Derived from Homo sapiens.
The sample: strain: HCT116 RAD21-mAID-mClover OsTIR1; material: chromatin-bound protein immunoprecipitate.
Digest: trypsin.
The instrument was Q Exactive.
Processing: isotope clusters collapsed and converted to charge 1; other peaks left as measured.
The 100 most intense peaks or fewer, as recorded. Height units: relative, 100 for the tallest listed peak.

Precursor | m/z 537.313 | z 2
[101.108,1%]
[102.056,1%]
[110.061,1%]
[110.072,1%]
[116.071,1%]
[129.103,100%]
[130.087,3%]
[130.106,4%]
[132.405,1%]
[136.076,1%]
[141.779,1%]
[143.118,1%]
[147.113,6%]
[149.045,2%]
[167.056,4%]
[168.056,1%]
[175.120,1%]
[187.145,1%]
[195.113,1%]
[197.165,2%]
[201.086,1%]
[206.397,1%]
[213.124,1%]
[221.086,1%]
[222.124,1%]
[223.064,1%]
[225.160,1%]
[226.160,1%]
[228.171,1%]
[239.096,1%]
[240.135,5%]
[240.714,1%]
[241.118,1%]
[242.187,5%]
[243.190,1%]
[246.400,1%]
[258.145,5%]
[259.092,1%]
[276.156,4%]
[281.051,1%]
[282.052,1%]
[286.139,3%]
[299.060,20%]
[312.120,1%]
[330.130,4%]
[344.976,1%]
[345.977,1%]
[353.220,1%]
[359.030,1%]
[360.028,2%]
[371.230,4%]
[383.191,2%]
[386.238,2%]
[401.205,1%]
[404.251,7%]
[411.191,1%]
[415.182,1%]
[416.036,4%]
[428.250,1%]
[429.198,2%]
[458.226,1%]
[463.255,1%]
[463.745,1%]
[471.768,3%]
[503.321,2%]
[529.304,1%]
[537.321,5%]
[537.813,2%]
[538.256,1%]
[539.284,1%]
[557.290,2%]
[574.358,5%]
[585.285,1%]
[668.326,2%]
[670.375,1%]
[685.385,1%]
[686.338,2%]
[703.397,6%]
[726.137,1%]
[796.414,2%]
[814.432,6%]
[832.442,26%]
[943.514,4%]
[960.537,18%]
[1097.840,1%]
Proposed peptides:
1. IKEEAVKEK | near certain, 99%
Bonds covered: 8 of 8; Protein match: Ribosomal L1 domain-containing protein 1 (RSL1D1, O76021); Location: 434-442; Neutral mass: 1072.611 Da; Stretches of unproven order: none
Peak identities: 129.103 y1-H2O, 832.442 y7, 960.537 y8, 404.251 y3, 814.432 y7-H2O, 147.113 y1, 703.397 y6, 574.358 y5, 242.187 b2, 258.145 y2-H2O, 943.514 y8-NH3, 276.156 y2, 130.106 y1-H2O M+1, 330.130 int EEA, 371.230 b3, 130.087 y1-NH3, 471.768 y8-H2O^2, 503.321 y4, 386.238 y3-H2O, 429.198 int EEAV, 102.056 imm(E), 312.120 int EEA-H2O, 685.385 y6-H2O, 670.375 b6, 225.160 b2-NH3, 428.250 int EAVK, 353.220 b3-H2O, 101.108 imm(K), 243.190 b2 M+1, 458.226 int KEEA, 226.160 b2-NH3 M+1